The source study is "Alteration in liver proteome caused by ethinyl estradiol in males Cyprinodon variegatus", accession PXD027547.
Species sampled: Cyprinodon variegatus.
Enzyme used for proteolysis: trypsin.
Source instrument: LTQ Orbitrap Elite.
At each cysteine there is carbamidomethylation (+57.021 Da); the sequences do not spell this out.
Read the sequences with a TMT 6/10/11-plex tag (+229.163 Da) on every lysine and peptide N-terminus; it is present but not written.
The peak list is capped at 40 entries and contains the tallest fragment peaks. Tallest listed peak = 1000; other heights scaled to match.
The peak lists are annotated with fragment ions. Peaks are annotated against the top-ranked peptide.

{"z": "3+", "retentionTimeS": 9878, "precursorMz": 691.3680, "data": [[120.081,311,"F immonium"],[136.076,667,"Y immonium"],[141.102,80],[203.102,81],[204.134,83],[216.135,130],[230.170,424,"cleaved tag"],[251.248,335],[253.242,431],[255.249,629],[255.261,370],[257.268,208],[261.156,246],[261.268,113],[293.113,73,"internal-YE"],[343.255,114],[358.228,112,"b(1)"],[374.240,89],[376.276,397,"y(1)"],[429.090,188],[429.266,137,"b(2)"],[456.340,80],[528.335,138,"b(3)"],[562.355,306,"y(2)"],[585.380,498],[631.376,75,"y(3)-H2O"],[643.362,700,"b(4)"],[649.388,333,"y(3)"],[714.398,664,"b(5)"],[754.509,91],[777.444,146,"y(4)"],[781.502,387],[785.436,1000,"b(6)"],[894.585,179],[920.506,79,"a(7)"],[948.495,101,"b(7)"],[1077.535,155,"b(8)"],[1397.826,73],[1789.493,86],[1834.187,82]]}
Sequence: QAVDAAYEAFQSWK - 0.99
Modified residues: only the fixed ones
Chemical formula: C90[13C]8H144N20[15N]2O27
Cleavages seen: 12 of 13
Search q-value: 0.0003
Protein match: Succinate-semialdehyde dehydrogenase, mitochondrial (A0A3Q2E5H8)
Residues: 78-91
Observed mass: 2071.082 Da